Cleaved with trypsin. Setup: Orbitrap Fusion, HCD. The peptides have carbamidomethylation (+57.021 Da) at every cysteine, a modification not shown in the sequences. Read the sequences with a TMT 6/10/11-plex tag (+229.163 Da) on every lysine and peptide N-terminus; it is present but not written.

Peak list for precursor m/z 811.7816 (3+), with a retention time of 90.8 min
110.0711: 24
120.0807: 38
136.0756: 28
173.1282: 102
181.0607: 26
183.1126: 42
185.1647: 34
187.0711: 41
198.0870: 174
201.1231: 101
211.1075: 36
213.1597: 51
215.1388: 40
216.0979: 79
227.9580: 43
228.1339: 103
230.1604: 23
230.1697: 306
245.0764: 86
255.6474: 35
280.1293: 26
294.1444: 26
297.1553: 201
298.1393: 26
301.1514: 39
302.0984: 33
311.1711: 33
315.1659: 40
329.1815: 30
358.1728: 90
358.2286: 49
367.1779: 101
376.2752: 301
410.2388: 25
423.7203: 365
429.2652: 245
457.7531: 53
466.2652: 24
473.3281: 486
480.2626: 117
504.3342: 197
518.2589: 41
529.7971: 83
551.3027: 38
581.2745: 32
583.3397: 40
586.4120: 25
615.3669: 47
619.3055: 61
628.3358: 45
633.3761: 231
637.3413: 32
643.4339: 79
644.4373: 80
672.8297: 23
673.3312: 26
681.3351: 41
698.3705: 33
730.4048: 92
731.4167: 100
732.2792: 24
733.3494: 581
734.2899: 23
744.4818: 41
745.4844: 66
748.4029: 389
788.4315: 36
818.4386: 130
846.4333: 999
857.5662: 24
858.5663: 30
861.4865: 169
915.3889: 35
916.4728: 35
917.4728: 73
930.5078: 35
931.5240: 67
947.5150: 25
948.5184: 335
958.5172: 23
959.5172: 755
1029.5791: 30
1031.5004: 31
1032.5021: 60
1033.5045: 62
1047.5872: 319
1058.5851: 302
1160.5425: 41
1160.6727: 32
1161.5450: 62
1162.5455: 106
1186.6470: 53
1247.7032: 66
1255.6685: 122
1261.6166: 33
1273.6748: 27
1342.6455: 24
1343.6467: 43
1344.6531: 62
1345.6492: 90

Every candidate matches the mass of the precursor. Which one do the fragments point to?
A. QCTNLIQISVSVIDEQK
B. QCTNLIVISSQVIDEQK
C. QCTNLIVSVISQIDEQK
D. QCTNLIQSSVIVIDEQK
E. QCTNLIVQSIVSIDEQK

Choose E, QCTNLIVQSIVSIDEQK.

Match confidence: 99%
Peak annotations:
mz,ion
173.1282,SI-CO internal
183.1126,SI-H2O internal
185.1647,IV-CO internal
198.0870,TN-H2O internal
201.1231,SI internal
213.1597,IV internal
216.0979,TN internal
228.1339,NL internal
230.1697,cleaved tag
245.0764,DE internal
297.1553,VQS-H2O internal
311.1711,TNL-H2O internal
315.1659,VQS internal
329.1815,TNL internal
358.2286,b1
376.2752,y1
504.3342,y2
518.2589,b2
615.3669,y3-H2O
619.3055,b3
633.3761,y3
733.3494,b4
748.4029,y4
818.4386,a5
846.4333,b5
861.4865,y5
930.5078,y6-H2O
931.5240,a6
948.5184,y6
959.5172,b6
1029.5791,y7-H2O
1047.5872,y7
1058.5851,b7
1160.6727,y8
1186.6470,b8
1247.7032,y9
1255.6685,b9-H2O
1273.6748,b9